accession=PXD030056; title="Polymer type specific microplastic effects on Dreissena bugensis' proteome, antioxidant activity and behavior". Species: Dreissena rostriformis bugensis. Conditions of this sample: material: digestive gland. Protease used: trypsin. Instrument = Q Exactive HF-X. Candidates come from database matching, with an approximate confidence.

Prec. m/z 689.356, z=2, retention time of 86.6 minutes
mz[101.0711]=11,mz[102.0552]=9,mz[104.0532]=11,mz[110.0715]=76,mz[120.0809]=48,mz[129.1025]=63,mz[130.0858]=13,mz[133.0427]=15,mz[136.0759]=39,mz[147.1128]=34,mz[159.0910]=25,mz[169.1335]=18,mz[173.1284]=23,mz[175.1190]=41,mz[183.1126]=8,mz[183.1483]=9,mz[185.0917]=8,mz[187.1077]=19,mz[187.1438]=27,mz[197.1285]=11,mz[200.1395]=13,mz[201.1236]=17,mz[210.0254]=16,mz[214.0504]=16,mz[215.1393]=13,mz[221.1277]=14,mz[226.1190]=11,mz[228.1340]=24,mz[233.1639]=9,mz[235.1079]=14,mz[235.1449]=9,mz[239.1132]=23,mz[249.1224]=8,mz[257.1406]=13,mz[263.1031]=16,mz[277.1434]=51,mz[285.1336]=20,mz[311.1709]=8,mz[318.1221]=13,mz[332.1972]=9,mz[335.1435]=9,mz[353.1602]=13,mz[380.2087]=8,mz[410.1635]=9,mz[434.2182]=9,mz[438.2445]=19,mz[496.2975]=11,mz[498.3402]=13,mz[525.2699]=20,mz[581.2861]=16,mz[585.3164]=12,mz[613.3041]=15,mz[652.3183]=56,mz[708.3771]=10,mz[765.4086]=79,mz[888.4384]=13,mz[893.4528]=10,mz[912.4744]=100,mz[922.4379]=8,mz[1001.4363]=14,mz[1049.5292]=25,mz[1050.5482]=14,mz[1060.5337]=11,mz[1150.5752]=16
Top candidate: INTHFIAFVC[+57.0215]R (confident, 99%)
Elemental formula: C63H96N18O15S | Monoisotopic mass: 1376.7023 Da | Matched intensity: 50% | Cleavages seen: 9 of 10 | Protein match: Ubiquitin carboxyl-terminal hydrolase (DPMN_104498, A0A9D4HD88) | Residues: 164-174
Interpreted peaks: Imm-H at 110.0715; Imm-F at 120.0809; Imm-C(cam) at 133.0427; y1 at 175.1190; a2 at 200.1395; b2 at 228.1340; TH internal at 239.1132; HF-28 internal at 257.1406; HF internal at 285.1336; b3-18 at 311.1709; y2-17 at 318.1221; FIA internal at 332.1972; y2 at 335.1435; y3 at 434.2182; y8(2+) at 525.2699; y4 at 581.2861; a5 at 585.3164; b5 at 613.3041; y5 at 652.3183; b6-18 at 708.3771; y6 at 765.4086; y7 at 912.4744; y8 at 1049.5292; y9 at 1150.5752